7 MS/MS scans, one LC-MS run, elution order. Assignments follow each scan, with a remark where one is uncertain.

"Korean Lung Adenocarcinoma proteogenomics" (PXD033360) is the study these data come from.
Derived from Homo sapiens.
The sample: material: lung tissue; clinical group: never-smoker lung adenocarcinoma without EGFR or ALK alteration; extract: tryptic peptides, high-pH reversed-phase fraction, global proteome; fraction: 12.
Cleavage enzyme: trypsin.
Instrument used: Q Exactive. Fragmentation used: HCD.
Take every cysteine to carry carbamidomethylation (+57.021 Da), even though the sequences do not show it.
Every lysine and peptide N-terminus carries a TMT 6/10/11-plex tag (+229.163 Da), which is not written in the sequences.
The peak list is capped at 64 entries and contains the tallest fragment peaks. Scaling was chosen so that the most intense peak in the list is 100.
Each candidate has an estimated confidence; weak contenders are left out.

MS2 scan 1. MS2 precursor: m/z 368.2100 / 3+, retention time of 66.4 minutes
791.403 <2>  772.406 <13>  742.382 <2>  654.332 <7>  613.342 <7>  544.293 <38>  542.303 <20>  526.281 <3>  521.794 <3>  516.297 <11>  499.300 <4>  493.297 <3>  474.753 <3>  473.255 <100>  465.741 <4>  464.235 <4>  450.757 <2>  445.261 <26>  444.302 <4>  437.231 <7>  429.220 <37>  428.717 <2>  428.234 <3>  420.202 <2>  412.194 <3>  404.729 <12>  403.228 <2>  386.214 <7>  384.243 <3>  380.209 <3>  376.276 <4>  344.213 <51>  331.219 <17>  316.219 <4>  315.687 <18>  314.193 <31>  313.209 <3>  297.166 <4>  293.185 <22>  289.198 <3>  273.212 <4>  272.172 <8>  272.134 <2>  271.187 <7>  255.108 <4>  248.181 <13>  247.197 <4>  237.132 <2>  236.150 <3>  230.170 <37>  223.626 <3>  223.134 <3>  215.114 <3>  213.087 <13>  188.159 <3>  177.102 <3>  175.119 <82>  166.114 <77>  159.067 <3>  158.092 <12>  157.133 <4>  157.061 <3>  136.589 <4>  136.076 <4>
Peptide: NEAIDRR
Certainty: 99%
Peak identities: 158.092 y1-NH3; 166.114 y2^2; 175.119 y1; 215.114 y3-NH3^2; 223.626 y3^2; 230.170 intact tag; 272.134 DR internal; 313.209 y2-H2O; 314.193 y2-NH3; 315.687 y5^2; 316.219 a1; 331.219 y2; 344.213 b1; 380.209 y6^2; 428.234 y3-H2O; 429.220 y3-NH3; 445.261 a2; 473.255 b2; 516.297 a3; 526.281 b3-H2O; 542.303 y4-NH3; 544.293 b3; 613.342 y5-NH3; 742.382 y6-NH3; 772.406 b5

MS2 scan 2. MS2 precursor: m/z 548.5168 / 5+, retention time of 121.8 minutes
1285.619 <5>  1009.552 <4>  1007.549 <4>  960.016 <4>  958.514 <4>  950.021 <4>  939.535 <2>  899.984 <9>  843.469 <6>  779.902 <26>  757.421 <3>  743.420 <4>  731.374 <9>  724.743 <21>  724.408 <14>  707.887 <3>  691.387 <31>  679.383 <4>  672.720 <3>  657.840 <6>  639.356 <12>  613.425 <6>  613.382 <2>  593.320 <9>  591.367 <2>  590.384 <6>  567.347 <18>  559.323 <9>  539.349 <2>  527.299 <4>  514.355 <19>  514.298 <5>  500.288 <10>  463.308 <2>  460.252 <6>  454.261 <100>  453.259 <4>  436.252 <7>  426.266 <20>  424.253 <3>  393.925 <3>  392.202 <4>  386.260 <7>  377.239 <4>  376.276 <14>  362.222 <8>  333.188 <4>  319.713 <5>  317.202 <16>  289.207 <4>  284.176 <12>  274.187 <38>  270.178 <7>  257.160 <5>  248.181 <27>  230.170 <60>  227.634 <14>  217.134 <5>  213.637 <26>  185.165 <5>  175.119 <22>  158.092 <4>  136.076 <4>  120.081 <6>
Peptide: SHLVGVKPFEADRANVVGEVR isolated at M+1
Certainty: 99%
Peak identities: 120.081 immonium F; 158.092 y1-NH3; 175.119 y1; 227.634 b2^2; 230.170 intact tag; 257.160 y2-NH3; 274.187 y2; 284.176 b3^2; 289.207 a1; 317.202 b1; 362.222 b5^2; 393.925 b7^3; 426.266 a2; 436.252 b2-H2O; 454.261 b2; 460.252 y4; 500.288 y9^2; 514.355 GVK internal; 539.349 a3; 559.323 y5; 567.347 b3; 590.384 b7^2; 593.320 y11^2; 613.425 VGVK internal; 639.356 y15^3; 657.840 y12^2; 691.387 y17^3; 724.408 y18^3; 724.743 y18^3 M+1; 731.374 y13^2; 779.902 y14^2; 843.469 y8; 939.535 b13-NH3^2; 950.021 y15-NH3^2

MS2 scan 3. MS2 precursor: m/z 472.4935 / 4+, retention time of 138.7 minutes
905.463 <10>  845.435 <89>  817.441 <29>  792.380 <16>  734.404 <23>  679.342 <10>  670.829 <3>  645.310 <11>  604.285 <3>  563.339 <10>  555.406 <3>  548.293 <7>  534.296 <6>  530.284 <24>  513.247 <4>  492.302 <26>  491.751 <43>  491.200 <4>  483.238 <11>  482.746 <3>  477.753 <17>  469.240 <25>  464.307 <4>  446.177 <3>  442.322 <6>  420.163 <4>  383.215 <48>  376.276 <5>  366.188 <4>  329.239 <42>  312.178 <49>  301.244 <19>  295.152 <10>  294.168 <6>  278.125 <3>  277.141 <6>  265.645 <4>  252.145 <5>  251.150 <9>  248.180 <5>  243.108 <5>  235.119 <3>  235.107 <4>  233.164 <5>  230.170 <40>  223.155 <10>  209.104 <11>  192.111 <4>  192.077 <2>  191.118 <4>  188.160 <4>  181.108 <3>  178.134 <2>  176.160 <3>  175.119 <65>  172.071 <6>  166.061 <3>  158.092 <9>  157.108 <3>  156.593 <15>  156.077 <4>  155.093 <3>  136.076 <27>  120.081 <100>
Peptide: VYANGQ[Ammonia-loss]HLFDFAHR
Certainty: 70%
Peak identities: 120.081 immonium F; 136.076 immonium Y; 156.593 y2^2; 157.108 y1-H2O; 158.092 y1-NH3; 172.071 NG internal; 175.119 y1; 181.108 AH-CO internal; 192.111 y3^2; 209.104 AH internal; 223.155 HL-CO internal; 230.170 intact tag; 235.107 YA internal; 243.108 ANG internal; 251.150 HL internal; 265.645 y4^2; 294.168 y2-H2O; 295.152 y2-NH3; 301.244 a1; 312.178 y2; 329.239 b1; 366.188 y3-NH3; 383.215 y3; 420.163 NGQ[Ammonia-loss]H internal; 464.307 a2; 482.746 b7-H2O^2; 483.238 b7-NH3^2; 491.751 b7^2; 492.302 b2; 513.247 HLFD internal; 530.284 y4; 548.293 b8^2; 563.339 b3; 645.310 y5; 670.829 b10-NH3^2; 679.342 b10^2; 734.404 b5; 792.380 y6; 817.441 a6; 845.435 b6; 905.463 y7

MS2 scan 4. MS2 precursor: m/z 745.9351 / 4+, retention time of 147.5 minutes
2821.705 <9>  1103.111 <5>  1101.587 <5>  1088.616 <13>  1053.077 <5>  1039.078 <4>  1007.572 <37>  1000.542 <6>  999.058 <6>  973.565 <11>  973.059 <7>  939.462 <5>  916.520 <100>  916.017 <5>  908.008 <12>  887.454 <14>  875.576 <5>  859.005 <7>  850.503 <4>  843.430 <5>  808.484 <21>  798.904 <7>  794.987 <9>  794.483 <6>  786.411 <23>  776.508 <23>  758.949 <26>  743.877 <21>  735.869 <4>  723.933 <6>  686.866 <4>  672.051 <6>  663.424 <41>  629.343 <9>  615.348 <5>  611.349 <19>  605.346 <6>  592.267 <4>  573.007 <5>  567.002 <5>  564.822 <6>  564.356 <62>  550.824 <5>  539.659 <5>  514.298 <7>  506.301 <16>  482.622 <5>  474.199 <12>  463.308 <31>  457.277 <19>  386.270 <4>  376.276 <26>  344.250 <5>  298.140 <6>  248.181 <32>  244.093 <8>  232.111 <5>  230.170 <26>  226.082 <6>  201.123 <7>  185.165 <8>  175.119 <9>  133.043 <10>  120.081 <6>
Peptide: RAPPVRPQNSLAVTDICVIVTSK isolated at M+1
Certainty: 99%
Peak identities: 133.043 immonium C(cam); 201.123 SL internal; 230.170 intact tag; 376.276 y1; 386.270 b1; 463.308 y2; 482.622 b11^3; 506.301 b12^3; 564.356 y3; 573.007 b14^3; 611.349 b15^3; 663.424 y4; 758.949 b12^2; 776.508 y5; 808.484 b13^2; 859.005 b14^2; 875.576 y6; 908.008 b15-NH3^2; 916.017 y15-H2O^2; 916.520 b15^2; 973.059 b16^2; 973.565 b16^2 M+1; 1053.077 b17^2

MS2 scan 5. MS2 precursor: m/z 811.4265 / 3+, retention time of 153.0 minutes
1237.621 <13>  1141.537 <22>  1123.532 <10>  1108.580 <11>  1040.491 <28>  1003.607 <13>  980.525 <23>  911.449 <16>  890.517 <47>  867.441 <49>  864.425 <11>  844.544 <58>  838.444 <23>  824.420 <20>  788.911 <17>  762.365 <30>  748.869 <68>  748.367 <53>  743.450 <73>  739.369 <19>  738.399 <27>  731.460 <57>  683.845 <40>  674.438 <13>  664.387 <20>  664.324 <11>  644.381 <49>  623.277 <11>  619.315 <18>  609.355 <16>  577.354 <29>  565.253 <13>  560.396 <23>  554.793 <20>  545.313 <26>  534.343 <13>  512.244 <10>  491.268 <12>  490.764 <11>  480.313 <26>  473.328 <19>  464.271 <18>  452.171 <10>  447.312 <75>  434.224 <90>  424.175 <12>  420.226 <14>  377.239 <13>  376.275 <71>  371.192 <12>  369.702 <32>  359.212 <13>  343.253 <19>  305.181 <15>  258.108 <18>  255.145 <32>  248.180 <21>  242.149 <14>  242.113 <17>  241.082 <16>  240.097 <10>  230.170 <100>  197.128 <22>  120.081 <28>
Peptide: FSLSCSETLM[Oxidation]GELGNIAK isolated at M+1
Certainty: 99%
Peak identities: 120.081 immonium F; 230.170 intact tag; 376.275 y1; 377.239 b1; 447.312 y2; 464.271 b2; 560.396 y3; 577.354 b3; 664.387 b4; 674.438 y4; 731.460 y5; 824.420 b5; 844.544 y6; 911.449 b6; 1040.491 b7; 1123.532 b8-H2O; 1141.537 b8

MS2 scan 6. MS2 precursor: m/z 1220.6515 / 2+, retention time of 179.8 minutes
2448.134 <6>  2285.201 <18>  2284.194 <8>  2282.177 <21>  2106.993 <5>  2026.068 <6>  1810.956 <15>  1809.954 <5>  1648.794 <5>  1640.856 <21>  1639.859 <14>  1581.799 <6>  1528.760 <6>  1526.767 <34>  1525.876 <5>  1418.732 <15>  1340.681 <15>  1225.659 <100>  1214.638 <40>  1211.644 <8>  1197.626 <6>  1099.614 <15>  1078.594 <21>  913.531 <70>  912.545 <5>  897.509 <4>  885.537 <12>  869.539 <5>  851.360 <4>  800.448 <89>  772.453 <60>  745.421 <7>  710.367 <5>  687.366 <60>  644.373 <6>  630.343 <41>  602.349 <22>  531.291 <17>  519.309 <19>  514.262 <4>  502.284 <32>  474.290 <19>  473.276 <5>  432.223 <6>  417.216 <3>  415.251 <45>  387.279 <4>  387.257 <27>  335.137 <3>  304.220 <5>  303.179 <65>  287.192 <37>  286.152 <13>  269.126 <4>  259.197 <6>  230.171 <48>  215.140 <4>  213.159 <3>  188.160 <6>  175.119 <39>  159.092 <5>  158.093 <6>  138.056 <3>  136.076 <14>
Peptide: GQSQGLIWDFGYLTLVEQR isolated at M+1
Certainty: 99%
Peak identities: 136.076 immonium Y; 158.093 y1-NH3; 159.092 immonium W; 175.119 y1; 213.159 LV internal; 215.140 LT internal; 230.171 intact tag; 259.197 a1; 286.152 y2-NH3; 287.192 b1; 303.179 y2; 387.257 a2; 415.251 b2; 432.223 y3; 474.290 a3; 502.284 b3; 514.262 y4-NH3; 531.291 y4; 602.349 a4; 630.343 b4; 644.373 y5; 687.366 b5; 745.421 y6; 772.453 a6; 800.448 b6; 885.537 a7; 913.531 b7; 1078.594 y9; 1099.614 b8; 1197.626 b9-NH3; 1211.644 precursor-NH3^2; 1214.638 b9; 1225.659 y10; 1340.681 y11; 1418.732 b11; 1526.767 y12; 1581.799 b12; 1639.859 y13; 1640.856 y13 M+1; 1809.954 y15; 1810.956 y15 M+1

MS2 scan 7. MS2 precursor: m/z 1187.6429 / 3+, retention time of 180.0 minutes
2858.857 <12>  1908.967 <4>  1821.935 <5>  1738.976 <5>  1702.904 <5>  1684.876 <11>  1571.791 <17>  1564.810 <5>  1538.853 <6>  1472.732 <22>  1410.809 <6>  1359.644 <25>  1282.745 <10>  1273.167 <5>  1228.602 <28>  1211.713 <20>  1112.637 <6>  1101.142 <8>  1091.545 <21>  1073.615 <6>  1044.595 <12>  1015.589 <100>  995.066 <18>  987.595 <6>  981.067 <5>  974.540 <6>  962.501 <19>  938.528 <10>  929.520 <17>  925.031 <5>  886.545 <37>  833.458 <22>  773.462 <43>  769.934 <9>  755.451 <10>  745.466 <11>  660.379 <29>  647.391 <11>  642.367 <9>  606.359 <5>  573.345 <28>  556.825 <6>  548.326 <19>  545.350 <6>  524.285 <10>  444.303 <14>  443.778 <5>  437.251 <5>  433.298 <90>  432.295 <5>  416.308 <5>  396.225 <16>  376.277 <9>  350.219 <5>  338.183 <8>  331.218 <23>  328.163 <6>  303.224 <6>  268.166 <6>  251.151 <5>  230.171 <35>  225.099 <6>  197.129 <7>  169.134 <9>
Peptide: TIESILEPVAQQISHLVIMHEEGEVDGK isolated at M+1
Certainty: 99%
Peak identities: 169.134 PV-CO internal; 197.129 PV internal; 225.099 SH internal; 230.171 intact tag; 251.151 HL internal; 268.166 PVA internal; 303.224 a1; 328.163 AQQ internal; 331.218 b1; 338.183 ISH internal; 350.219 HLV internal; 376.277 y1; 396.225 PVAQ internal; 416.308 a2; 433.298 y2; 437.251 SHLV internal; 444.303 b2; 524.285 PVAQQ internal; 545.350 a3; 548.326 y3; 573.345 b3; 642.367 b4-H2O; 647.391 y4; 660.379 b4; 745.466 a5; 755.451 b5-H2O; 773.462 b5; 833.458 y6; 886.545 b6; 929.520 b15-H2O^2; 938.528 b15^2; 962.501 y7; 987.595 a7; 995.066 b16^2; 1015.589 b7; 1044.595 b17^2; 1091.545 y8; 1101.142 b18^2; 1112.637 b8; 1211.713 b9; 1228.602 y9; 1273.167 y21^2; 1282.745 b10; 1359.644 y10; 1410.809 b11; 1472.732 y11; 1538.853 b12; 1571.791 y12; 1684.876 y13; 1738.976 b14; 1821.935 y14; 1908.967 y15